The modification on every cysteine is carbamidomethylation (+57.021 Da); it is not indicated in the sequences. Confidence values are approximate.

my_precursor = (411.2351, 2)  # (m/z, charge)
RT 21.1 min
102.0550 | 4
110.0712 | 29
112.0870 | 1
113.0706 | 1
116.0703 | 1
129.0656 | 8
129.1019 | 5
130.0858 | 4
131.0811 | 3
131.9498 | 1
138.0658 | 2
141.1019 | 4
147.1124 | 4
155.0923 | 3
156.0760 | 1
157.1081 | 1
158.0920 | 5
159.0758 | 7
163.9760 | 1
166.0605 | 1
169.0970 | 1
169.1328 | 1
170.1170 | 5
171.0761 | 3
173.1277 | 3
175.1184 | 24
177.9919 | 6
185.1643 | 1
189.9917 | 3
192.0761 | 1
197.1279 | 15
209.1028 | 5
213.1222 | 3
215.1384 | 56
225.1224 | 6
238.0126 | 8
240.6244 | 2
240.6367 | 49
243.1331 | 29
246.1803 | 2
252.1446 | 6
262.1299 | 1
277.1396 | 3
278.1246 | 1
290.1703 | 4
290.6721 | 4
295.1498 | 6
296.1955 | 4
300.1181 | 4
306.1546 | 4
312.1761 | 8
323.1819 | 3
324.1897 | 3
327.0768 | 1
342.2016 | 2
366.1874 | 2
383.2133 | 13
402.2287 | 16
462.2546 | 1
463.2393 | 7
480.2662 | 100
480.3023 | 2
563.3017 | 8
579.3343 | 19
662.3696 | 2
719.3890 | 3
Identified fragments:
| m/z | ion |
|---|---|
| 175.1184 | y_1 +R |
| 312.1761 | y_2 +H |
| 383.2133 | y_3 +A |
| 480.2662 | y_4 +P |
| 240.6367 | y_4^2 |
| 579.3343 | y_5 +V |
| 290.1703 | y_5^2 |
| 243.1331 | b_2 +EI |
| 342.2016 | b_3 +V |
| 157.1081 | y_1-18 |
| 158.0920 | y_1-17 |
| 295.1498 | y_2-17 |
| 366.1874 | y_3-17 |
| 462.2546 | y_4-18 |
| 463.2393 | y_4-17 |
| 225.1224 | b_2-18 |
| 324.1897 | b_3-18 |
| 102.0550 | a_1 |
| 215.1384 | a_2 |
| 402.2287 | parent-18^2 |
| 141.1019 | internal PA-28 |
| 169.0970 | internal PA |
| 169.1328 | internal VP-28 |
| 197.1279 | internal VP |
| 209.1028 | internal AH |
| 306.1546 | internal PAH |
| 110.0712 | imm(H) |
| 112.0870 | imm(R-17) |
First choice: EIVPAHR [99%]
Formula: C36H60N12O10
Bonds covered: 5 of 6
Protein's organism: Brugia malayi

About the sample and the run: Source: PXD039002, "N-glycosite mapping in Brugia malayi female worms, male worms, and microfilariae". Sample source (organism): Brugia malayi. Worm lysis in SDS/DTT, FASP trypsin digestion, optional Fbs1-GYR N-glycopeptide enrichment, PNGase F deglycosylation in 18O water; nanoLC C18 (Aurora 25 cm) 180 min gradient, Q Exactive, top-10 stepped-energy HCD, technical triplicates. Conditions of this sample: material: whole worms; time: adult female; treatment: PNGase F deglycosylation in 18O water; extract: total tryptic peptides (no enrichment). The proteins were cleaved with trypsin. Acquired on Q Exactive with HCD.